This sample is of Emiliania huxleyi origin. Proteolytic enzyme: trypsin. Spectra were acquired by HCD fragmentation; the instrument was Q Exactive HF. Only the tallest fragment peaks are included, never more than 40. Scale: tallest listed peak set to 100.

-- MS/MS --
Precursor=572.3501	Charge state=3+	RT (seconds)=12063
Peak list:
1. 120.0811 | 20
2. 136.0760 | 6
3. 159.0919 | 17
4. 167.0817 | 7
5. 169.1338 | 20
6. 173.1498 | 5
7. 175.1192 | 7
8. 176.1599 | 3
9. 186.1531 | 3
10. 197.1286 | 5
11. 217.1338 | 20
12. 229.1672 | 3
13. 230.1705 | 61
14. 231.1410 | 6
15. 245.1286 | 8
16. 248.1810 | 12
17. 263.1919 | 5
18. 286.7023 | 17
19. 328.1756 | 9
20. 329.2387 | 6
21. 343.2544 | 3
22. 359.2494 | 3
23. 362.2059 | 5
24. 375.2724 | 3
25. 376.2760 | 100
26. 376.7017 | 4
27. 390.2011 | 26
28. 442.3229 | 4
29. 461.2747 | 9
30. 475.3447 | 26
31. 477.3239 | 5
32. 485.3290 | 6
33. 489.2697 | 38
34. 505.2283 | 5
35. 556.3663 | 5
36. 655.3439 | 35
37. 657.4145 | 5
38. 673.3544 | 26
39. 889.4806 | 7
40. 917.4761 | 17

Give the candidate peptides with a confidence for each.
* [TMT6plex]-C[Carbamidomethyl]VPSPFLIPVK[TMT6plex]	confident, 99%

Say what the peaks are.
y1	376.2760
y2	475.3447
y3++	286.7023
b1	390.2011
b2	489.2697
b4	673.3544
b6	917.4761
y1-NH3	359.2494
b4-H2O	655.3439
a1	362.2059
a2	461.2747
a6	889.4806
int(VP-CO)	169.1338
int(VP)	197.1286
int(PF-CO)	217.1338
int(PF)	245.1286
immonium F	120.0811
whole tag	230.1705

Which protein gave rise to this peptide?
Triosephosphate isomerase (TIM, R1CNI7), residues 42 to 52.

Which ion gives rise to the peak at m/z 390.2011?
m/z: 390.2011 | Ion: b1 | Description: the first residue (C), charge 1+

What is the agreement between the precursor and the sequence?
The mass error is +1.6 ppm, as the calculated m/z is 572.3492.